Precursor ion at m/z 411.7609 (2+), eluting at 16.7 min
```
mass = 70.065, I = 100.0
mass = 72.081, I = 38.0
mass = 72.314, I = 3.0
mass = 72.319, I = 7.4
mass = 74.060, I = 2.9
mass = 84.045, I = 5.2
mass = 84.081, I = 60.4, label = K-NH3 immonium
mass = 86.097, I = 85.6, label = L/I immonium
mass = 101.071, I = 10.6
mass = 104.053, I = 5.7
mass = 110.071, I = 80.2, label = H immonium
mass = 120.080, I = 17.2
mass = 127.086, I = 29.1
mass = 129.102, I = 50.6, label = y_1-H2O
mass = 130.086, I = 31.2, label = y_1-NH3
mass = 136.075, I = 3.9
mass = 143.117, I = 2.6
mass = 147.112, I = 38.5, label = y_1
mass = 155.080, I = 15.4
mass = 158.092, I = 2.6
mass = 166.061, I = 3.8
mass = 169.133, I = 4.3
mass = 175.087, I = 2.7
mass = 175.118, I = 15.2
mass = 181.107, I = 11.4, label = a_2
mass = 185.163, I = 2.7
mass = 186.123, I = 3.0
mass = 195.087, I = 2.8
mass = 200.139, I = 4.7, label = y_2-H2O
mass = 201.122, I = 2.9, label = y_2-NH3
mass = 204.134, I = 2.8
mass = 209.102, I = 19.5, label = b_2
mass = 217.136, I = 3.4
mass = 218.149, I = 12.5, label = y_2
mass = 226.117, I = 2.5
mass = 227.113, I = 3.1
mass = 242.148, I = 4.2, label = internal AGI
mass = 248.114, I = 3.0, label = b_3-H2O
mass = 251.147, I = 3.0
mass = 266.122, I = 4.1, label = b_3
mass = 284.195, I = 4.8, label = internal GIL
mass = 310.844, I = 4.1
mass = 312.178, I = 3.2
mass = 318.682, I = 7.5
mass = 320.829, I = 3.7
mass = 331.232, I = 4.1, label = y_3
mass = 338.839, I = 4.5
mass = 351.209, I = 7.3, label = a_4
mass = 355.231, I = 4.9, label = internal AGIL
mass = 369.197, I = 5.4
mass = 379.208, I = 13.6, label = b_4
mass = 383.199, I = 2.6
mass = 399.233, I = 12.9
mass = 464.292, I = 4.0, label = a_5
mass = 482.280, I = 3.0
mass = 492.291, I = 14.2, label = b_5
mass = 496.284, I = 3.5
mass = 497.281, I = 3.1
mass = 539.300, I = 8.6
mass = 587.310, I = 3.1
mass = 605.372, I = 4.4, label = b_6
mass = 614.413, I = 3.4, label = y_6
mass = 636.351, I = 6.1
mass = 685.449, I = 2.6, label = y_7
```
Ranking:
* HAGILLAK: secure, 99%
PTMs: none
Formula: C38H67N11O9
Calculated monoisotopic mass: 821.5123 Da
Mass error: -6.2 ppm
Bond coverage: 7 of 7
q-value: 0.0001
Source protein: Putative Phosphoribosyltransferase (NITMOv2_3934, A0A0K2GHH7)
Protein positions: 9-16
Measured neutral mass: 821.507 Da
Stretches of unproven order: none
Looks chimeric with: KNVGPVPGIGHR [z=3] - y_1 175.118, y_2 312.178, y_3 369.197, b_4 399.233, y_4 482.280, b_5 496.284, y_5 539.300, y_6 636.351

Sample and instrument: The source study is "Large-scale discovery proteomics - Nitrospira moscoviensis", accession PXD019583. Source organism: Nitrospira moscoviensis. Protease: trypsin. Instrument for these spectra: Q Exactive.